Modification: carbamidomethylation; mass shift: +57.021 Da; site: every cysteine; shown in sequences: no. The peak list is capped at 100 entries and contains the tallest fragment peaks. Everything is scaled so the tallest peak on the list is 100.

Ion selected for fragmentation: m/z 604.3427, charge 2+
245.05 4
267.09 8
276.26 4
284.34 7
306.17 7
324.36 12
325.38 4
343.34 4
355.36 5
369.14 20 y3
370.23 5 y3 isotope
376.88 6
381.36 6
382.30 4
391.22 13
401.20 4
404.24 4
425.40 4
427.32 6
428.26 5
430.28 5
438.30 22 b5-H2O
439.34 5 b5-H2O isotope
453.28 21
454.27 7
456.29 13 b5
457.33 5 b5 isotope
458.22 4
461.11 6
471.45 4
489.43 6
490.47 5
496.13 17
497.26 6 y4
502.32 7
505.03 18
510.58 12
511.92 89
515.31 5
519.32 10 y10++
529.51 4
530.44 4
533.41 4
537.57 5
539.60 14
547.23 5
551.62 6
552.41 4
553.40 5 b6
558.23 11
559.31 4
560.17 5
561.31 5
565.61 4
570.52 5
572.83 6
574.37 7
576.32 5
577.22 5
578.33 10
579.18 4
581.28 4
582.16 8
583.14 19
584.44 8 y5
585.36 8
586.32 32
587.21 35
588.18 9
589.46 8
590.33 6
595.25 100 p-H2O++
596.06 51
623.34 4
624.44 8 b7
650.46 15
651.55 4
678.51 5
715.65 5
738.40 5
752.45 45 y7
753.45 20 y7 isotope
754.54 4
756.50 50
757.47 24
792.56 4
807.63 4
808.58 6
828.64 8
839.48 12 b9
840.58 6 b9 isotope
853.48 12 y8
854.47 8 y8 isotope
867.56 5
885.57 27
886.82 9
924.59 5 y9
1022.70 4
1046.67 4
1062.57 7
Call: VALATPASQPPR
Conf.: very strong, 99%
Elemental formula: C53H90N16O16
Monoisotopic mass: 1206.6721 Da
Error: -1.0 ppm
Intensity explained: 28%
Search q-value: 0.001
Protein's organism: Myxococcus xanthus
Cleavage: one end was not made by the enzyme

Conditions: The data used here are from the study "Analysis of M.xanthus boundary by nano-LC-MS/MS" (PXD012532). Organism of origin: Myxococcus xanthus DK 1622. Proteomics of Myxococcus xanthus colony boundaries formed between wild-type DK1622 and the incompatible immunity mutant ΔMXAN_0049 on agar plates. Cells from the boundary zone are compared with cells from non-boundary interaction zones (DK1622 against DK1622 and ΔMXAN_0049 against ΔMXAN_0049), with three biological replicates each. Recorded for this sample: strain: DK1622; material: colony cells from interaction zone; medium: CTT agar (1.5%); pairing: wild type with wild type (non-boundary); genotype: wild type. Digestion of the proteins employed trypsin. Tandem mass spectra were obtained on LTQ Orbitrap Velos by means of CID fragmentation. Fragments were measured at unit resolution, so match them within 0.5 m/z.